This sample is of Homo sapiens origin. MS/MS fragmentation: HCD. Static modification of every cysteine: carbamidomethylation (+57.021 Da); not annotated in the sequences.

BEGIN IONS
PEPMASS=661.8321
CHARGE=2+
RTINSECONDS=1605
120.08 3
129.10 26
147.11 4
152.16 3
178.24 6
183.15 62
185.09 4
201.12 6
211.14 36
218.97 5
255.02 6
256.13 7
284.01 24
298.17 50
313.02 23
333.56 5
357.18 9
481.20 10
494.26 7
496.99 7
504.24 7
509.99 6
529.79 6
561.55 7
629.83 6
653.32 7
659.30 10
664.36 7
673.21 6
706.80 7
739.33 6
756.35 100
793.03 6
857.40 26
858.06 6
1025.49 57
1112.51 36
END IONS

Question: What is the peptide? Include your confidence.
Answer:
  PISPATPPGNDEK 0.99

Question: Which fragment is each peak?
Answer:
- 129.10: y1-H2O
- 147.11: y1
- 183.15: a2
- 185.09: int. SP
- 201.12: int. IS
- 211.14: b2
- 256.13: int. SPA
- 298.17: b3
- 357.18: int. SPAT
- 481.20: int. PPGND
- 504.24: y10-H2O 2+
- 653.32: prec-NH3 2+
- 659.30: y6
- 664.36: b7
- 739.33: y7-NH3
- 756.35: y7
- 857.40: y8
- 1025.49: y10
- 1112.51: y11

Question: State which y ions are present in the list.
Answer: y1, y6, y7, y8, y10 and y11.

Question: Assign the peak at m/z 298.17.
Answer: m/z 298.17, ion b3, the first 3 residues (PIS), charge 1+.